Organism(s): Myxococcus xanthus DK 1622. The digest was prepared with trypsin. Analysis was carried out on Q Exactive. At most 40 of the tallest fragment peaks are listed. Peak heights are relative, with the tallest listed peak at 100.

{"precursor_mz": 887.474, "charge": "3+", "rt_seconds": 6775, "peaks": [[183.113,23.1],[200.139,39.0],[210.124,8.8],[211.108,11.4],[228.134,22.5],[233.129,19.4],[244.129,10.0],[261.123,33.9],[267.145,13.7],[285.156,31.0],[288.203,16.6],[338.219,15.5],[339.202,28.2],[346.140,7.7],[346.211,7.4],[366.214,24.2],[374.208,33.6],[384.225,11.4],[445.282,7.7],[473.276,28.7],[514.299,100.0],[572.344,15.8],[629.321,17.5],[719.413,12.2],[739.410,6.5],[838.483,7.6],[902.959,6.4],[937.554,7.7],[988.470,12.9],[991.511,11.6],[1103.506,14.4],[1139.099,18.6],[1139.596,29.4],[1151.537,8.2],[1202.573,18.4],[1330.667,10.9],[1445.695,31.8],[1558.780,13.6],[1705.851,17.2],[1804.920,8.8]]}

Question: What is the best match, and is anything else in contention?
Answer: QVGVPYIVVFLN(+0.98)KVDMLDDPELR
How sure: 99%

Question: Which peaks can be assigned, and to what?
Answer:
a2 200.139
b2-H2O 210.124
b2-NH3 211.108
b2 228.134
int. PY-CO 233.129
int. N(+0.98)K 244.129
int. PY 261.123
b3-H2O 267.145
b3 285.156
y2 288.203
int. VVF 346.211
b4-H2O 366.214
int. PYI 374.208
b4 384.225
int. VPYI 473.276
y4 514.299
int. PYIVV 572.344
y5 629.321
int. PYIVVF 719.413
b7-H2O 739.410
b8-H2O 838.483
y15++ 902.959
b9-H2O 937.554
y8 988.470
y9 1103.506
y19++ 1139.099
y19++ isotope 1139.596
y10 1202.573
y11 1330.667
y12 1445.695
y13 1558.780
y14 1705.851
y15 1804.920

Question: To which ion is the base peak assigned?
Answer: Peak m/z 514.299 -> y4: the last 4 residues (PELR), charge 1+.

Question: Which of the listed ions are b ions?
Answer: b2, b3 and b4.